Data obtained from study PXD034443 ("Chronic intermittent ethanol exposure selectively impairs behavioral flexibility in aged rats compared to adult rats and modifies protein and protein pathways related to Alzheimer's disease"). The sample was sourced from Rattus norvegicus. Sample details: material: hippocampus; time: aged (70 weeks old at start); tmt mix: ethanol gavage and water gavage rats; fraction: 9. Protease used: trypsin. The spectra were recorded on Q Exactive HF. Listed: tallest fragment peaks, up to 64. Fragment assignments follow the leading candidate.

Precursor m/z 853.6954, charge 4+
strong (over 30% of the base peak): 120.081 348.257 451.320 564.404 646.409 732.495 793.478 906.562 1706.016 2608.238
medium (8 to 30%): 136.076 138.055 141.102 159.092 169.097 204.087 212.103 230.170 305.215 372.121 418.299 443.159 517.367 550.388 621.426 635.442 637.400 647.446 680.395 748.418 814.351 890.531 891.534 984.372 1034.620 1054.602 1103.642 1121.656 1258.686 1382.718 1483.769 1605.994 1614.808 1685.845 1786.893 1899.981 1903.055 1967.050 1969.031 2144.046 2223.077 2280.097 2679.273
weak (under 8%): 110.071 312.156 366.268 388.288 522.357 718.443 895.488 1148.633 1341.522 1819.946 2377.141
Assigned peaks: y1 +K(tmtpro) 451.320, y2 +L 564.404, y3 +A 635.442, y4 +P 732.495, y11 1382.718, y12 +T 1483.769, y13 +M 1614.808, y14 +A 1685.845, y15 +T 1786.893, y16 +I 1899.981, y18 +DE 2144.046, b1 +(tmtpro)-I 418.299, b2 +V 517.367, b3 +E 646.409, b4 +F 793.478, b5 +L 906.562, b6 +Q 1034.620, b7 +S 1121.656, b7-H2O 1103.642, AP-CO internal 141.102, AP internal 169.097, imm. F 120.081, whole tag 305.215
ID: (tmtpro)-IVEFLQSFDEITAMTGDGVNDAPALK(tmtpro), carrying a sodium ion in place of a proton (+21.982 Da) at an undetermined site
Confidence in the match: 0.90